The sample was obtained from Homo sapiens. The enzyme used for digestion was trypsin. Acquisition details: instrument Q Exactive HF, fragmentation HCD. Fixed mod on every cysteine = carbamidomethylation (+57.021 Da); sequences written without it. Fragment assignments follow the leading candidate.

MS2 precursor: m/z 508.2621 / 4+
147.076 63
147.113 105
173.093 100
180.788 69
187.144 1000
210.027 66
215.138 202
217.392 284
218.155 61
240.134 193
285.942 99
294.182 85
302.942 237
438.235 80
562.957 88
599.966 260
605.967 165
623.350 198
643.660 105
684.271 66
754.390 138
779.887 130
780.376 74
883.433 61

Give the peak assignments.
y1+ (147.113), a2+ (187.144), b2+ (215.138), y2+ (294.182), y4+ (438.235), y15+++ (562.957), y16+++ (605.967), y6+ (623.350), y17+++ (643.660), y7+ (754.390), y14++ (779.887), y8+ (883.433)

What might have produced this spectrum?
TIEKFEKEAAEMGKGSFK 0.99

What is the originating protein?
Elongation factor 1-alpha 1 (EEF1A1, P68104), residues 38 to 55; the same sequence is also encoded elsewhere (other genes: 2).

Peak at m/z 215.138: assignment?
At m/z 215.138 the ion is b2+, which denotes the first 2 residues (TI), charge 1+.